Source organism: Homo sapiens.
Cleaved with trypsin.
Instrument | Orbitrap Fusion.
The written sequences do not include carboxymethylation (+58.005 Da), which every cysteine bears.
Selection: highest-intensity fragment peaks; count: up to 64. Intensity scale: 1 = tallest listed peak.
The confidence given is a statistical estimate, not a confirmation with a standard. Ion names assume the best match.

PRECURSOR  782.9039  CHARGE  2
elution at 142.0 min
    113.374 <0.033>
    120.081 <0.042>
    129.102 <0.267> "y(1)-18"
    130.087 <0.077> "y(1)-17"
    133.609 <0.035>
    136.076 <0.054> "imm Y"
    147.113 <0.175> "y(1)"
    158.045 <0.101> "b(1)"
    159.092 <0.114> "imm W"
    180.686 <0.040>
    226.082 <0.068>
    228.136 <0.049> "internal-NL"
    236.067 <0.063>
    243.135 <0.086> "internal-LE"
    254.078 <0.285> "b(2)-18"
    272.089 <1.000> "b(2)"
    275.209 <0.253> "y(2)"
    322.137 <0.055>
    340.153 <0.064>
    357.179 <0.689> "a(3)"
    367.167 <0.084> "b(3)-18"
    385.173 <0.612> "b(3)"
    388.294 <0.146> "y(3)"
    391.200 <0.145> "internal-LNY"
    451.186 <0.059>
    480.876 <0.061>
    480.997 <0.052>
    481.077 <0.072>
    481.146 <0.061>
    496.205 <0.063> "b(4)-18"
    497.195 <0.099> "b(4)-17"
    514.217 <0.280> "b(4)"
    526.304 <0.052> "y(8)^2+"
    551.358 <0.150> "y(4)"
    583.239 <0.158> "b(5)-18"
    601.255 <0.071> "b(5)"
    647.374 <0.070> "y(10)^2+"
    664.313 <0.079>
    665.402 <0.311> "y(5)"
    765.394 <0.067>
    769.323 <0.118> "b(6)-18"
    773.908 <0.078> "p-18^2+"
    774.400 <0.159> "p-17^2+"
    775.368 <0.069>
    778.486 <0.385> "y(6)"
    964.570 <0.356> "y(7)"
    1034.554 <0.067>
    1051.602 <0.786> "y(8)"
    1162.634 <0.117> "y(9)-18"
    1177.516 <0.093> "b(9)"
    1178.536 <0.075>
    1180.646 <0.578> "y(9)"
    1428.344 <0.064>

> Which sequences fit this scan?
(+27.99)-ENLESWLNYLKK
Match confidence: 90%
Other candidates: none close

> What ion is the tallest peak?
The ion at m/z 272.089 is b(2), corresponding to the first 2 residues (EN), charge 1+.

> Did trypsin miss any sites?
Count: 1. Location: after K11.

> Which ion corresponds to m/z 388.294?
m/z 388.294 = y(3); the last 3 residues (LKK), charge 1+.